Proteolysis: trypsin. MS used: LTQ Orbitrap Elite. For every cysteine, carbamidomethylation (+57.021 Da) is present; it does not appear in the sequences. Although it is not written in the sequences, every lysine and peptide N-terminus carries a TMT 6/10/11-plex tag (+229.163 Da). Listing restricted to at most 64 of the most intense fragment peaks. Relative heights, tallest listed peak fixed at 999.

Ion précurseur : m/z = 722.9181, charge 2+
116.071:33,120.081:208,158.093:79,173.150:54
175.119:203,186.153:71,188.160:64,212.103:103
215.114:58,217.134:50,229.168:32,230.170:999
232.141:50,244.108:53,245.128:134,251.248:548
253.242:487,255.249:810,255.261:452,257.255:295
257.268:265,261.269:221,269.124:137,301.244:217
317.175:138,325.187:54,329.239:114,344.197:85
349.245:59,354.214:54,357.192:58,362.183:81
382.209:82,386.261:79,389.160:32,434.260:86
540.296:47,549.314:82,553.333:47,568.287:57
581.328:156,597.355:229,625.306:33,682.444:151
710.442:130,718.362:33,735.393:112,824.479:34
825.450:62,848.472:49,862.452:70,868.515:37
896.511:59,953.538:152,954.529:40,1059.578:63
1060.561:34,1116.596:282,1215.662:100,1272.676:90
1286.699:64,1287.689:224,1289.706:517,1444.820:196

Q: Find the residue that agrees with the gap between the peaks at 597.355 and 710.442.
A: Measured gap 113.087 versus residue mass 113.084: a match to leucine or isoleucine (L/I).

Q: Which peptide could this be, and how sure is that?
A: VGPNLWGLFGR
ID confidence: 99%
Lower-ranked matches: n/a

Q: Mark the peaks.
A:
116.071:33 n/a,120.081:208 F immonium,158.093:79 y1-NH3,173.150:54 n/a
175.119:203 y1,186.153:71 n/a,188.160:64 n/a,212.103:103 n/a
215.114:58 y2-NH3,217.134:50 n/a,229.168:32 n/a,230.170:999 whole tag
232.141:50 y2,244.108:53 n/a,245.128:134 n/a,251.248:548 n/a
253.242:487 n/a,255.249:810 n/a,255.261:452 n/a,257.255:295 n/a
257.268:265 n/a,261.269:221 n/a,269.124:137 GPN internal,301.244:217 a1
317.175:138 n/a,325.187:54 PNL internal,329.239:114 b1,344.197:85 n/a
349.245:59 n/a,354.214:54 n/a,357.192:58 LWG internal,362.183:81 y3-NH3
382.209:82 GPNL internal,386.261:79 b2,389.160:32 n/a,434.260:86 n/a
540.296:47 n/a,549.314:82 y5,553.333:47 n/a,568.287:57 PNLWG internal
581.328:156 n/a,597.355:229 b4,625.306:33 n/a,682.444:151 a5
710.442:130 b5,718.362:33 y6-NH3,735.393:112 y6,824.479:34 n/a
825.450:62 n/a,848.472:49 y7,862.452:70 n/a,868.515:37 n/a
896.511:59 n/a,953.538:152 b7,954.529:40 n/a,1059.578:63 y9
1060.561:34 n/a,1116.596:282 y10,1215.662:100 n/a,1272.676:90 n/a
1286.699:64 n/a,1287.689:224 n/a,1289.706:517 n/a,1444.820:196 parent

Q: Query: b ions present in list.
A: b1, b2, b4, b5 and b7.